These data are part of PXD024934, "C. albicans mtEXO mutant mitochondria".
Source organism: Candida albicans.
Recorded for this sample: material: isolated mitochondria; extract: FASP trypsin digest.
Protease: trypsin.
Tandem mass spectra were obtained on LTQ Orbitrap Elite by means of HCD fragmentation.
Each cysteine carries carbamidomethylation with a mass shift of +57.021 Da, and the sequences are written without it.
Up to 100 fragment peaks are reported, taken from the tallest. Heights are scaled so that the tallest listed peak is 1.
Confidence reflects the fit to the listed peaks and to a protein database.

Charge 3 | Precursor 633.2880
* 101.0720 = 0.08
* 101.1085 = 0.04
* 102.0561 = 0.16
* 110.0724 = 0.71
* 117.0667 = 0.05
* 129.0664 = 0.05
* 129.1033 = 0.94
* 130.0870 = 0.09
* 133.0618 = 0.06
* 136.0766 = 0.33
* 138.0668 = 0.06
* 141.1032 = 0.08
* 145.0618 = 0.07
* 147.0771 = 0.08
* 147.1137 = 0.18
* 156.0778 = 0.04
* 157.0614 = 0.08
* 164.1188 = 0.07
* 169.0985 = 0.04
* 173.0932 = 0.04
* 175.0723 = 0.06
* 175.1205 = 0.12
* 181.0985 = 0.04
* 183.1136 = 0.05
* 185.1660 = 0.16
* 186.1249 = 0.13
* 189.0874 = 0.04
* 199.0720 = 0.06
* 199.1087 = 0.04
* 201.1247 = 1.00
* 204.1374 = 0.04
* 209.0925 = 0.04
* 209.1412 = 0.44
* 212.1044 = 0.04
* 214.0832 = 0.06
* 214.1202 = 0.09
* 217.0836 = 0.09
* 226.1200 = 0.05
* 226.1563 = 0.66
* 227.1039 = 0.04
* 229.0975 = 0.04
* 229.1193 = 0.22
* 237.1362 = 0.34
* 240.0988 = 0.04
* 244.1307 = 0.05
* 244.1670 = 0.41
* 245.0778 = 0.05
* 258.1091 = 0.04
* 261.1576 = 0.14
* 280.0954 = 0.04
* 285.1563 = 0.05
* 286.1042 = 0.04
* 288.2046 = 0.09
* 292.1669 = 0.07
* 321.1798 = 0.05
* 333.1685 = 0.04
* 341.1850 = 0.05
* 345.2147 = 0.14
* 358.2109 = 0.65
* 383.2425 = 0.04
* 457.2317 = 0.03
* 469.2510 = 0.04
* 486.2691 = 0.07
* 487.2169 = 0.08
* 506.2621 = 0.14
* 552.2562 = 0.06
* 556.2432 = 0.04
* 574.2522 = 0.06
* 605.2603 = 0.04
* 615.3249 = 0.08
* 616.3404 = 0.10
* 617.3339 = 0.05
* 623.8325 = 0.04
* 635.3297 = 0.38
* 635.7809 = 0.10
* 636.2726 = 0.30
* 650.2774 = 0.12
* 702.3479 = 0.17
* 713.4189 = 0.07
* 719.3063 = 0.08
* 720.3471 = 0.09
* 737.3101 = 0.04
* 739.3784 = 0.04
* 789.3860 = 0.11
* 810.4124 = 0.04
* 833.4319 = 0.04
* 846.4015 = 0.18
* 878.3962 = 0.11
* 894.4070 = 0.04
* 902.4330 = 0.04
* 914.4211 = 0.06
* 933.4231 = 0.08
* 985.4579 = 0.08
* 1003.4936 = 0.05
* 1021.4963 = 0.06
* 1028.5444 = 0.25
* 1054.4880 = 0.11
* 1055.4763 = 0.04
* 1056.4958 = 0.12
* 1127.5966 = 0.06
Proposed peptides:
1) DLYKDGGESSGSSEQPKN - firm, 99%
Modified residues: none; Calculated mass: 1896.8337 Da; Precursor error: +4.4 ppm; Matched intensity: 27%; Bonds covered: 9 of 17; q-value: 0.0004; Taxon: Candida albicans; Observed mass: 1896.842 Da; Order not shown by the fragments: D1-L2, Y3-E8, S13-E14
Annotated peaks:
  133.06 y1
  261.16 y2
  358.21 y3
  486.27 y4
  702.35 y6
  789.39 y7
  846.40 y8
  229.12 b2
  878.40 b8
  244.13 y2-NH3
  341.19 y3-NH3
  201.12 a2
  101.07 imm. Q
  101.11 imm. K
  102.06 imm. E
  136.08 imm. Y
Likely interfering peptide: HVNNSPALSTPK (2+), giving y1 147.11, b2 237.14, y2 244.17, y3 345.21, b5 552.26, b7 720.35, b8 833.43, y10 1028.54